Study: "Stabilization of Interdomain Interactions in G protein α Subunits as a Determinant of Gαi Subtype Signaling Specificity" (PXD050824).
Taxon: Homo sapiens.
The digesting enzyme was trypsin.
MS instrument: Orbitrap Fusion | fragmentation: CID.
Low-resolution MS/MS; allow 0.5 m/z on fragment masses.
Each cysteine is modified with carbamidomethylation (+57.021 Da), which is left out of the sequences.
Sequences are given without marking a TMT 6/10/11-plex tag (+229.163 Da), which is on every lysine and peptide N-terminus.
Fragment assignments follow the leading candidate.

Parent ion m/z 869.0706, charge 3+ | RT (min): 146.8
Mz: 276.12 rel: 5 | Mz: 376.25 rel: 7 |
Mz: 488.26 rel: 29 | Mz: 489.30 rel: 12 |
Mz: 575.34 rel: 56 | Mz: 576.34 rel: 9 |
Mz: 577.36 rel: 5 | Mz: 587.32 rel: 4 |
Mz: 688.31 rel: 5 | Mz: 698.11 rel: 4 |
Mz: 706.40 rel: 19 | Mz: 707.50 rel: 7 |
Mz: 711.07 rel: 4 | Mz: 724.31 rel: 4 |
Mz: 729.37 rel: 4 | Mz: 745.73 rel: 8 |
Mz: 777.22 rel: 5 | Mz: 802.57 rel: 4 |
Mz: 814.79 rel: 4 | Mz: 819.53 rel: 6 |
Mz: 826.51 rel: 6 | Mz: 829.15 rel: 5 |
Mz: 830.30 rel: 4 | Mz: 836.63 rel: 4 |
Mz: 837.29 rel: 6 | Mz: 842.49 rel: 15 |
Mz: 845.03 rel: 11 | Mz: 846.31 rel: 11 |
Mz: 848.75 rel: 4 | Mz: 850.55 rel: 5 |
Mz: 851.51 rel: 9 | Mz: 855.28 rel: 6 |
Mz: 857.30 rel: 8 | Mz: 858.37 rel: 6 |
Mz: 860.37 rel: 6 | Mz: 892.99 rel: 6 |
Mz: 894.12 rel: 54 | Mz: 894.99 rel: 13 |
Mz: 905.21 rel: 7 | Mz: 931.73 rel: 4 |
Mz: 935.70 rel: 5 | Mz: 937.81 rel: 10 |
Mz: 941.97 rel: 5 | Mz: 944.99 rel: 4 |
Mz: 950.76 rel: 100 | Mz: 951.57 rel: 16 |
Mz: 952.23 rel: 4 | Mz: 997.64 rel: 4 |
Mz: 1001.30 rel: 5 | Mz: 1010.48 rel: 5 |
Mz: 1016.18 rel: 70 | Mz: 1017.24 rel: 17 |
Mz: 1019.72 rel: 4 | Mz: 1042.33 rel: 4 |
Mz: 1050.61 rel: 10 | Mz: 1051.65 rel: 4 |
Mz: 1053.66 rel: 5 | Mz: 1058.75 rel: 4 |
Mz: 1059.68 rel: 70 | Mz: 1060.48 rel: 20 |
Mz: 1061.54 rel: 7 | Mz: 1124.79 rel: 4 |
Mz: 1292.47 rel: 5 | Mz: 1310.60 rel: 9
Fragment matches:
276.12 y2
488.26 y4
489.30 y4 isotope
575.34 y5
576.34 y5 isotope
688.31 y6-H2O
698.11 y12^2+
706.40 y6
707.50 y6 isotope
729.37 b10^2+
819.53 y7
845.03 b13-H3PO4^2+
894.12 b13^2+
950.76 b14^2+
1010.48 b16-H3PO4^2+
1016.18 b15^2+
1050.61 b16-H2O^2+
1059.68 b16^2+
1310.60 b9
Best match: LQLS[Phospho]DEESVFEEALMSPDTR
Est. probability: 0.60
Next best: LQLSDEES[Phospho]VFEEALMSPDTR - 0.20
Localization is not certain.
Precursor neutral mass: 2604.190 Da